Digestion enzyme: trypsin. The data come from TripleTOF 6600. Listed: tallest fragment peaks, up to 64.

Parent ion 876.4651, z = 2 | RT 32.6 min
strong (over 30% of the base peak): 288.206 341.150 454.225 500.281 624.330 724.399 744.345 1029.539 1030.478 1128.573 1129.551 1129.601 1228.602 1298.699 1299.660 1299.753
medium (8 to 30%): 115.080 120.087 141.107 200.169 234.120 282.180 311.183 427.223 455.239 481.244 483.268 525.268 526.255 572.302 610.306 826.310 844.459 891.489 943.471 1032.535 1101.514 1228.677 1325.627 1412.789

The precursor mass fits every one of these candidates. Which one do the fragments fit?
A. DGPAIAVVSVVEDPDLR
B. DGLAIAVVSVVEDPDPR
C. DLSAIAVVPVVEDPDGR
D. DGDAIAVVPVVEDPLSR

Answer: A

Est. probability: 99%
Fragment annotation: y2 (288.206) | y4 (500.281) | y6 (744.345) | y9 (1029.539) | y10 (1128.573) | y12 (1298.699) | b4 (341.150) | b5 (454.225) | b6 (525.268) | b7 (624.330) | b10-18 (891.489) | internal PAI (282.180)